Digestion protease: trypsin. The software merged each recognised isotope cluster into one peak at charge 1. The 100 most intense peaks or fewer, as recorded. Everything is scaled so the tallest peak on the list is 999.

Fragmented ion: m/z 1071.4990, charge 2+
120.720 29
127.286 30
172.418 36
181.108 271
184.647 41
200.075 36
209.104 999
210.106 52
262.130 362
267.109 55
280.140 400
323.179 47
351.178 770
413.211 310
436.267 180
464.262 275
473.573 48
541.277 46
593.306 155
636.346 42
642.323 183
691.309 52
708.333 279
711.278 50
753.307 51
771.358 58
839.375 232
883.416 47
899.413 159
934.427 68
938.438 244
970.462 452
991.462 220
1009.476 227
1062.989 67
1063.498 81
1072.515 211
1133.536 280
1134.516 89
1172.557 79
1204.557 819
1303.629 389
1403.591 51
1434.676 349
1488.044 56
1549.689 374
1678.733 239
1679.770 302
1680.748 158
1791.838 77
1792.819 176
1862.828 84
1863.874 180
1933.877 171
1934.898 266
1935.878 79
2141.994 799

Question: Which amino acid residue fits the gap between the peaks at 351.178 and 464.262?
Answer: Taking the difference yields 113.084, in agreement with leucine or isoleucine (L/I), residue mass 113.084.

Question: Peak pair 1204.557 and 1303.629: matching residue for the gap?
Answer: The gap amounts to 99.072; the matching residue is valine (V) at residue mass 99.068.

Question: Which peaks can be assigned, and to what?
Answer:
413.21: y3
541.28: y4
642.32: y5
771.36: y6
899.41: y7
970.46: y8
1133.54: y9
1204.56: y10
1303.63: y11
1434.68: y12
1549.69: y13
1678.73: y14
1791.84: y15
1862.83: y16
1933.88: y17
209.10: b2
280.14: b3
351.18: b4
464.26: b5
593.31: b6
708.33: b7
839.38: b8
938.44: b9
1009.48: b10
1172.56: b11
262.13: b3-H2O
991.46: b10-H2O
181.11: a2
436.27: a5
1062.99: parent-NH3^2+
2141.99: parent
267.11: internal HE
210.11: b2 isotope
1063.50: parent-NH3^2+ isotope

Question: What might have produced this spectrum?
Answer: HAAAIEDMVAYAQETQHEK (0.99)

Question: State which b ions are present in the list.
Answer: b2, b3, b4, b5, b6, b7, b8, b9, b10 and b11.